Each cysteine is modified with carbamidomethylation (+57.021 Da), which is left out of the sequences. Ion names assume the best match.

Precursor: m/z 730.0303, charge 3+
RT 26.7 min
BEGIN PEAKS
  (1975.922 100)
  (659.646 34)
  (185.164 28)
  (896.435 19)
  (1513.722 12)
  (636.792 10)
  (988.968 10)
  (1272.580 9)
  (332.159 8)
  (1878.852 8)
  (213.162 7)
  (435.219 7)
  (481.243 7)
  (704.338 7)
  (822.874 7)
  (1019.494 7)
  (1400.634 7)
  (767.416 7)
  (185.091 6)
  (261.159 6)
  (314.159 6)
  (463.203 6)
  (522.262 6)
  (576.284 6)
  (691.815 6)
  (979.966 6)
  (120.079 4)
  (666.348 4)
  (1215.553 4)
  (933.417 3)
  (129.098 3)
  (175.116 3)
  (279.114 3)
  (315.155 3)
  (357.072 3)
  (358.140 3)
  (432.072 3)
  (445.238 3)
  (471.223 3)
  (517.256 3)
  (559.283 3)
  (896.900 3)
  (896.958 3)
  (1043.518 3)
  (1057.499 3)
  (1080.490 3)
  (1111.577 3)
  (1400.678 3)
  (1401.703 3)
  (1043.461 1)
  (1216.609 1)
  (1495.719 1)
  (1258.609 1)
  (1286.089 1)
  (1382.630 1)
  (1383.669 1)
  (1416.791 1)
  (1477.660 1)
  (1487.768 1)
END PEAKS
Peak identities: 261.159 [y3] | 481.243 [y5] | 666.348 [y7] | 767.416 [y8] | 896.435 [y9] | 1043.518 [y10] | 522.262 [y10^2+] | 1215.553 [y12] | 1272.580 [y13] | 636.792 [y13^2+] | 1400.634 [y14] | 1513.722 [y15] | 822.874 [y16^2+] | 1878.852 [y18] | 1975.922 [y19] | 213.162 [b2] | 1382.630 [y14-H2O] | 691.815 [y14-H2O^2+] | 1495.719 [y15-H2O] | 979.966 [y19-NH3^2+] | 185.164 [a2] | 185.091 [internal PS] | 279.114 [internal FM] | 332.159 [internal PSF] | 463.203 [internal PSFM] | 576.284 [internal PSFML] | 704.338 [internal PSFMLQ] | 120.079 [imm. F]
Interpretation: VIPSFMLQGGDFETGKGYGGK (high, 99%)
Modifications: none
Chemical formula: C99H150N24O30S
Calculated mass: 2187.0670 Da
Mass error: +0.9 ppm
Bond coverage: 13 of 20
Measured neutral mass: 2187.069 Da
Order taken from the database: V1-I2, S4-F5, G10-D11, G15-K16, G17-Y18, G19-K21

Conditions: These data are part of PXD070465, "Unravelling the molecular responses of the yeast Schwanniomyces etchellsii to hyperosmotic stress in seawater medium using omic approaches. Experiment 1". Schwanniomyces etchellsii was grown in freshwater-based (YPD) or seawater-based (SW-YPD) medium and sampled at different growth stages. Proteomes were compared to find molecular features behind its halotolerance. Sample conditions: organism: Schwanniomyces etchellsii; strain: CECT 11406; material: yeast cells. Protein cleavage by trypsin. The instrument in this experiment was TripleTOF 6600+.